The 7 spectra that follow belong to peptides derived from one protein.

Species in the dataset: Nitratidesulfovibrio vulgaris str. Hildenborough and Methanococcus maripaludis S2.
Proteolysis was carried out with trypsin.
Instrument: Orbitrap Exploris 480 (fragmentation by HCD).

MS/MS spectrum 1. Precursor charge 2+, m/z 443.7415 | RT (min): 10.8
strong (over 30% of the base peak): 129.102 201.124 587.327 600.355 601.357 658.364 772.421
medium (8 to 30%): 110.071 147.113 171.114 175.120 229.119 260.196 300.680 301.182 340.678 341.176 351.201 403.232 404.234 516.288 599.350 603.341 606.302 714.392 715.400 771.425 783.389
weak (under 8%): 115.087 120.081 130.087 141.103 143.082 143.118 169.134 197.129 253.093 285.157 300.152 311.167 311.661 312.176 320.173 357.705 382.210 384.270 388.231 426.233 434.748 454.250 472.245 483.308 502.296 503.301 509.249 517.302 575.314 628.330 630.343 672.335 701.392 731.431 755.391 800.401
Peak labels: 175.12 y1, 201.12 a2, 229.12 b2, 300.15 b3, 388.23 y3, 516.29 y4, 587.33 y5, 658.36 y6
Sequence: DIAAQNVR
Match confidence: 0.98
Further peaks fit a co-eluting peptide: IGNPVNAAK (2+), giving 147.11 y1, 171.11 b2, 285.16 b3, 382.21 b4, 403.23 y4, 502.30 y5, 599.35 y6

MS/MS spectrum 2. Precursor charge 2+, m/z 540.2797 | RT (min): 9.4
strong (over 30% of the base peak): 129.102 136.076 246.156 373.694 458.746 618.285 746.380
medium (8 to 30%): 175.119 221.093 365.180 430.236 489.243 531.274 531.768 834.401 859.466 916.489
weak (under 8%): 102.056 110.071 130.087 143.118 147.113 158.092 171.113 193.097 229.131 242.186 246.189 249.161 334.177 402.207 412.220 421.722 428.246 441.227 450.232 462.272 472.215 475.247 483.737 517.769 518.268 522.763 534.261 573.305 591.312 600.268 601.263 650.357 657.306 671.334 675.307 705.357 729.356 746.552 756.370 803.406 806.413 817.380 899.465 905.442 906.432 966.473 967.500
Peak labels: 102.06 imm(E), 136.08 imm(Y), 143.12 internal-GL-CO, 158.09 y1-NH3, 171.11 internal-GL, 175.12 y1, 193.10 a2, 221.09 b2, 229.13 y2-NH3, 242.19 internal-LK, 246.16 y2, 334.18 b3, 365.18 y6-NH3 2+, 373.69 y6 2+, 421.72 y7-NH3 2+, 430.24 y7 2+, 450.23 y8-NH3 2+, 458.75 y8 2+, 462.27 b4, 472.22 y4-NH3, 489.24 y4, 531.27 parent-H2O 2+, 531.77 parent-NH3 2+, 573.31 b5-H2O, 591.31 b5, 600.27 y5-H2O, 601.26 y5-NH3, 618.29 y5, 705.36 b6, 729.36 y6-NH3, 746.38 y6, 817.38 b7-NH3, 834.40 b7, 859.47 y7, 899.47 y8-NH3, 905.44 b8, 916.49 y8
Sequence: YGLKENEAR
Match confidence: 0.99

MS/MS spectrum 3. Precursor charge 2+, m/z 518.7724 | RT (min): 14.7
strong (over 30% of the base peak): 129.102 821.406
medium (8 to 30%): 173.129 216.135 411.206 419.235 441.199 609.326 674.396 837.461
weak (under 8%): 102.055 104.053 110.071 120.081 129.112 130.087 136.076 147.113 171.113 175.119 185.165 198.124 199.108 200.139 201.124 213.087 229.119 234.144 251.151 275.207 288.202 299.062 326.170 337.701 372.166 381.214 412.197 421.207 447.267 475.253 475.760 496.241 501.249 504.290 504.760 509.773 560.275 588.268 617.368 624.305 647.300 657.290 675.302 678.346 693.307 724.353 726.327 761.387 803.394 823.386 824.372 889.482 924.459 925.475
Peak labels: 120.08 imm(F), 129.10 y1-H2O, 130.09 y1-NH3, 147.11 y1, 198.12 b2-H2O, 199.11 b2-NH3, 213.09 internal-PD, 216.14 b2, 229.12 internal-DL, 234.14 y2, 326.17 internal-PDL, 381.21 y3, 411.21 y7 2+, 441.20 internal-PDLD, 475.25 y8 2+, 496.24 y4, 588.27 internal-PDLDF, 609.33 y5, 675.30 internal-PDLDFS, 724.35 y6, 803.39 b7, 821.41 y7
Sequence: SKPDLDFSK
Match confidence: 0.99
Further peaks fit a co-eluting peptide: SLYGLGGSKR (2+), giving 175.12 y1, 201.12 b2, 421.21 b4, 447.27 y4, 504.29 y5, 674.40 y7, 837.46 y8

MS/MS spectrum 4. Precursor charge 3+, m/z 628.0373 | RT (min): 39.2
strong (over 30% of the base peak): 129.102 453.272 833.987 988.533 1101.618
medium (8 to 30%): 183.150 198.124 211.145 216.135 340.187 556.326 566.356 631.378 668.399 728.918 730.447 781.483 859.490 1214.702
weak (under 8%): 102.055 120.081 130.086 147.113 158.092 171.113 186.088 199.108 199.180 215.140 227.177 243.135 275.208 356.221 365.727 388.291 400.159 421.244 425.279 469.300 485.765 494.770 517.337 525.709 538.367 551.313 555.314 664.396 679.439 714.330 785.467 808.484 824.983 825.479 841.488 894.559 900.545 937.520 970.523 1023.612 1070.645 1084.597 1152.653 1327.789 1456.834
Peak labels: 102.06 imm(E), 129.10 y1-H2O, 130.09 y1-NH3, 147.11 y1, 183.15 internal-PI-CO, 198.12 b2-H2O, 199.11 b2-NH3, 199.18 internal-LI-CO, 211.15 internal-PI, 215.14 internal-IE-CO, 216.14 b2, 227.18 internal-LI, 243.14 internal-IE, 275.21 y2, 340.19 internal-PIE, 356.22 internal-IEL, 365.73 y6 2+, 388.29 y3, 421.24 y7-H2O 2+, 453.27 internal-PIEL, 469.30 internal-IELI, 485.77 y8-H2O 2+, 494.77 y8 2+, 517.34 y4, 551.31 y9 2+, 555.31 b5, 556.33 y14 3+, 566.36 internal-PIELI, 631.38 y5, 664.40 y11 2+, 668.40 b6, 679.44 internal-PIELII, 728.92 y12 2+, 730.45 y6, 781.48 b7, 785.47 y13 2+, 824.98 y14-H2O 2+, 825.48 y14-NH3 2+, 833.99 y14 2+, 859.49 y7, 894.56 b8, 970.52 y8-H2O, 988.53 y8, 1023.61 b9, 1084.60 y9-NH3, 1101.62 y9, 1152.65 b10, 1214.70 y10, 1327.79 y11, 1456.83 y12
Sequence: SKPIELIIEEVNELKK
Match confidence: 0.99

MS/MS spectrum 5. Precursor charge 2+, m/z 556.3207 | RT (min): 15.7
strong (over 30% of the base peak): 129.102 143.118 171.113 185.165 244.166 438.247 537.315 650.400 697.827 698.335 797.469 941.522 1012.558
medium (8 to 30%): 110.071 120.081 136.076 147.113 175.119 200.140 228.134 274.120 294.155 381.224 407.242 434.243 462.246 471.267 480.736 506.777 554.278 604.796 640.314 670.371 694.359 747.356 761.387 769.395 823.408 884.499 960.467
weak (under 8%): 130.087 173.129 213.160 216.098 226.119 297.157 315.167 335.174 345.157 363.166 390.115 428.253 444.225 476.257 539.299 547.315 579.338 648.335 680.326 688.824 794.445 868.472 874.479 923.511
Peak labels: 110.07 imm(H), 120.08 imm(F), 129.10 y1-H2O, 130.09 y1-NH3, 143.12 a2, 147.11 y1, 171.11 b2, 185.17 internal-IV-CO, 200.14 a3, 213.16 internal-IV, 216.10 internal-AGS, 228.13 b3, 244.17 y2, 294.16 internal-VGH, 297.16 b4-H2O, 315.17 b4, 363.17 internal-AGSF, 381.22 y3, 407.24 internal-IVGH, 434.24 y8-NH3 2+, 438.25 y4, 444.23 b5-H2O, 471.27 y9 2+, 537.32 y5, 547.32 parent-H2O 2+, 650.40 y6, 797.47 y7, 868.47 b9, 884.50 y8, 923.51 y9-H2O, 941.52 y9, 1012.56 y10
Sequence: VAGSFIVGHPK
Match confidence: 0.99

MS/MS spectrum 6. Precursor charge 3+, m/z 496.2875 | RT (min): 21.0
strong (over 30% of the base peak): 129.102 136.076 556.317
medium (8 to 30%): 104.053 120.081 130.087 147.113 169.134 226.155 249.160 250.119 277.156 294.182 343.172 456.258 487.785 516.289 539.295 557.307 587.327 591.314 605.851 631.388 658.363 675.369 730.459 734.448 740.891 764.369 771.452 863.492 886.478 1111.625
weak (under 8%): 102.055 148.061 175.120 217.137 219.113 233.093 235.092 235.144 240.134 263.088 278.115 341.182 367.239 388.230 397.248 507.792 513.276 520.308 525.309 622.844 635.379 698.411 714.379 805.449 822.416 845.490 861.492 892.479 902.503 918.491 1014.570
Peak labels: 136.08 imm(Y), 175.12 y1, 249.16 a2, 277.16 b2, 341.18 internal-PKD, 388.23 y3, 507.79 y9 2+, 516.29 y4, 525.31 internal-PKDIA, 556.32 y10 2+, 587.33 y5, 605.85 y11 2+, 658.36 y6, 771.45 y7, 886.48 y8, 1014.57 y9, 1111.63 y10
Sequence: IYVPKDIAAQNVR
Match confidence: 0.99

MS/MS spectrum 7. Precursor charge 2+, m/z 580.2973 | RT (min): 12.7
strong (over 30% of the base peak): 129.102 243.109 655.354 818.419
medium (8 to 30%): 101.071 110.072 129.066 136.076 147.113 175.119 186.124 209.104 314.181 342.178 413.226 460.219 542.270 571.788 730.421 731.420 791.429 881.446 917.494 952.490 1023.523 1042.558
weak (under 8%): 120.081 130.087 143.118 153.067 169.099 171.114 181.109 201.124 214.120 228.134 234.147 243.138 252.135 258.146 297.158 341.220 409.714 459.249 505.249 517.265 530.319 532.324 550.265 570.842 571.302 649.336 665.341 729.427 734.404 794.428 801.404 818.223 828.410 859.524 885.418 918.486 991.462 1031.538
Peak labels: 101.07 a2, 110.07 imm(H), 129.07 b2, 136.08 imm(Y), 175.12 y1, 186.12 internal-NV-CO, 214.12 internal-NV, 243.11 b3, 314.18 a4, 342.18 b4, 409.71 y6 2+, 413.23 y3, 459.25 y7 2+, 542.27 y4, 571.79 parent-NH3 2+, 655.35 y5, 818.42 y6, 917.49 y7, 1031.54 y8
Sequence: GANVYIETHR
Match confidence: 0.99

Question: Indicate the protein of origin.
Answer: Radical SAM core domain-containing protein (MMP1350, Q6LXK0, Methanococcus maripaludis).

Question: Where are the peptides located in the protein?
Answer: SKPDLDFSK (134-142), IYVPKDIAAQNVR (143-155), DIAAQNVR (148-155), GANVYIETHR (156-165), SKPIELIIEEVNELKK (186-201), VAGSFIVGHPK (308-318), YGLKENEAR (377-385).

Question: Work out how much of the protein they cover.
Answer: They cover 16% of the protein, 68 of its 437 residues.